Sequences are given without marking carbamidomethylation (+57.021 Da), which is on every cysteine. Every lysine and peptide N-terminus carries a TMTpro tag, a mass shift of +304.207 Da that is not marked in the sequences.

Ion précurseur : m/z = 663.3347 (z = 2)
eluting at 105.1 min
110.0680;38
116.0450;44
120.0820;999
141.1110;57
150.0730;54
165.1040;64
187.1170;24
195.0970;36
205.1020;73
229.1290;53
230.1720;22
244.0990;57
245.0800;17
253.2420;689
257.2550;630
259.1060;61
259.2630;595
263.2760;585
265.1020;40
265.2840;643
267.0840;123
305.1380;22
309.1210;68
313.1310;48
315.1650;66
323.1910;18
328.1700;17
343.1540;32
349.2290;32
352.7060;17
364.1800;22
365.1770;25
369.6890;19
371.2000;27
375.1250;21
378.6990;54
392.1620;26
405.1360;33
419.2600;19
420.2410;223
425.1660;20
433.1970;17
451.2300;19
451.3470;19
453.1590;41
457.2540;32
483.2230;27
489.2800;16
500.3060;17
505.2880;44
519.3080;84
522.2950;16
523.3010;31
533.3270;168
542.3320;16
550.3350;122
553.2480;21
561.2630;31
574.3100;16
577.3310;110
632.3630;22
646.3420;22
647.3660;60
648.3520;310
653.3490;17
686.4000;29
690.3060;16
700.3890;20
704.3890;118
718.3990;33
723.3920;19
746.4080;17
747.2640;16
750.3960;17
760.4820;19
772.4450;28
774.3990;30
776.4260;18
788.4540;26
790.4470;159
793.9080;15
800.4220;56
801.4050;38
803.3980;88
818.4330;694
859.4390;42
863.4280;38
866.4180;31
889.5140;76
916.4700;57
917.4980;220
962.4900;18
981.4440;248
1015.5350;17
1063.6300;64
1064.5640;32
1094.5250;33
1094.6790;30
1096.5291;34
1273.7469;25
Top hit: DLNGNVFQD
Chance of being right: 98%
Not ruled out: none in contention
Chemical formula: C51[13C]7H89N13[15N]2O20
Matched intensity: 28%
Backbone bonds with an ion: 7 of 8
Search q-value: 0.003
Termini: one end was not made by the enzyme
Order taken from the database: Q8-D9
Fragment ions: 120.0820 imm F, 818.4330 b5, 420.2410 b1, 917.4980 b6, 533.3270 b2, 704.3890 b4, 647.3660 b3, 800.4220 b5-H2O, 801.4050 b5-NH3, 1064.5640 b7, 245.0800 y2-NH3

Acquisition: The sample was obtained from Cricetulus griseus. Experimental condition: run type: fraction series; strain: CHO-K1 GS; material: cells; extract: tryptic peptides, high pH reversed-phase fraction; fraction: fraction 1. Enzyme used for proteolysis: trypsin. Spectra were acquired on timsTOF Pro.